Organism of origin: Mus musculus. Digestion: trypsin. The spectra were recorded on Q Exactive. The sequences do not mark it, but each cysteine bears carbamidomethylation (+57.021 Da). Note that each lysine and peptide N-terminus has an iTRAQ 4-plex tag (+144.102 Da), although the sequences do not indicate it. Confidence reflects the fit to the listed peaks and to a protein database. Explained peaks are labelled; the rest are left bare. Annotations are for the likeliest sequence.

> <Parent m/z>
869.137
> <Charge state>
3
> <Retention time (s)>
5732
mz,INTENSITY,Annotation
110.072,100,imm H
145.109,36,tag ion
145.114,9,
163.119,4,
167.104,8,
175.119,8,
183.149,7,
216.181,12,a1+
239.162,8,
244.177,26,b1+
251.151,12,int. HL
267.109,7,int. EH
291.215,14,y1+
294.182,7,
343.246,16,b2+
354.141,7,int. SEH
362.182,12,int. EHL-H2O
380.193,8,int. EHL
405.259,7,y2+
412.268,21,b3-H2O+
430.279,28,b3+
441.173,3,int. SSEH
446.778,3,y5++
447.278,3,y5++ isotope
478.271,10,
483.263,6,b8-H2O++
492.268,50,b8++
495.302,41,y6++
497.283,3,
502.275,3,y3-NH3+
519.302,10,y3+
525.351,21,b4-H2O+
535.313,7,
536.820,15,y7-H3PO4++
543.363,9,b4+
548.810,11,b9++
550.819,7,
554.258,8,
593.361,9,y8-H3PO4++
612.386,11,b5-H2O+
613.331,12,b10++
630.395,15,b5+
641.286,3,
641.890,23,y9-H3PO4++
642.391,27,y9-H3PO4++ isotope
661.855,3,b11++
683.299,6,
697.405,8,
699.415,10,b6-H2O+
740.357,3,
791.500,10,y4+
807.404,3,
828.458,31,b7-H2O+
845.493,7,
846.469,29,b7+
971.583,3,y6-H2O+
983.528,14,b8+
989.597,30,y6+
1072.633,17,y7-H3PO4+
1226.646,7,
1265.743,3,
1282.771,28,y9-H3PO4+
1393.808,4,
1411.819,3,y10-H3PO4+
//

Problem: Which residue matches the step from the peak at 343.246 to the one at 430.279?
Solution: The distance between the peaks is 87.033, which fits the residue mass of serine (S), 87.032.

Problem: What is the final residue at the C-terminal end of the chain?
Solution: That is lysine (K).

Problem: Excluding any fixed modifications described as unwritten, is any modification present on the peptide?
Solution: Yes: phosphorylation on T13.

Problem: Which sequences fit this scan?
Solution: VVSISSEHLEPIT[Phospho]PTKNNK - high

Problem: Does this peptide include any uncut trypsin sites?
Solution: Yes, 1: after K16.